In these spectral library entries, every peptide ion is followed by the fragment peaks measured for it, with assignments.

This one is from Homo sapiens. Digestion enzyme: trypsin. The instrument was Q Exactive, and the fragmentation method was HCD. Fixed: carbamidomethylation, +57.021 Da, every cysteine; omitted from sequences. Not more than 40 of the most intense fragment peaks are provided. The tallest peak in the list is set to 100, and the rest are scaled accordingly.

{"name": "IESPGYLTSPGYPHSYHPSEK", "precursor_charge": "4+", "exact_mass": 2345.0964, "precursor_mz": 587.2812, "mz": [110.07, 129.10, 136.08, 147.11, 155.08, 157.10, 185.09, 197.13, 214.12, 215.14, 235.12, 242.11, 243.13, 290.15, 318.14, 377.18, 403.23, 405.18, 431.23, 460.24, 466.89, 484.24, 492.73, 514.27, 541.26, 601.30, 619.31, 622.27, 629.29, 647.30, 651.30, 699.82, 723.40, 743.34, 760.38, 793.86, 847.39, 939.41, 984.45, 1081.50], "intensity": [15, 17, 64, 15, 41, 16, 16, 12, 16, 42, 17, 26, 33, 17, 53, 24, 13, 13, 15, 68, 26, 14, 16, 15, 41, 15, 16, 19, 18, 55, 16, 100, 15, 22, 15, 16, 30, 21, 16, 88], "label": ["immonium H", "y1-H2O", "immonium Y", "y1", "int(PG)", "int(SP-CO)", "int(SP)", "", "", "a2", "int(PH)", "int(SPG)", "b2", "y5-H2O++", "int(PGY)", "", "", "int(SPGY)", "int(PGYL)", "y4", "y12+++", "b5", "y8++", "", "y9++", "", "a6", "int(PHSYH)", "b6-H2O", "b6", "y11++", "y12++", "", "y13++", "", "", "y7", "", "y8", "y9"]}
Confidence: 0.99

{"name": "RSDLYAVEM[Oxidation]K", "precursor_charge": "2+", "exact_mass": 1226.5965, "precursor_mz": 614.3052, "mz": [102.06, 110.07, 129.10, 130.09, 147.11, 173.13, 175.12, 212.14, 230.15, 244.17, 276.14, 294.15, 341.18, 341.22, 353.68, 355.20, 359.17, 359.19, 371.23, 405.18, 416.25, 417.25, 418.26, 423.19, 458.26, 472.25, 573.30, 582.30, 607.32, 635.31, 678.35, 706.35, 777.42, 805.42, 906.46, 934.46, 989.50, 1017.49, 1035.51, 1081.50], "intensity": [6, 5, 34, 9, 17, 8, 3, 5, 22, 17, 3, 20, 12, 10, 5, 6, 11, 5, 6, 8, 3, 7, 7, 4, 3, 4, 13, 100, 3, 11, 6, 35, 18, 36, 15, 59, 4, 8, 8, 5], "label": ["immonium E", "", "y1-H2O", "y1-NH3", "y1", "", "", "", "y2-CH4SO", "", "y2-H2O", "y2", "", "", "b6++", "", "b3", "y3-CH4SO", "", "y3-H2O", "", "", "", "y3", "y4-CH4SO", "b4", "", "parent-CH4SO++", "a5", "b5", "a6", "b6", "a7", "b7", "a8", "b8", "", "b9-CH4SO", "", "b9"]}
Confidence: 0.99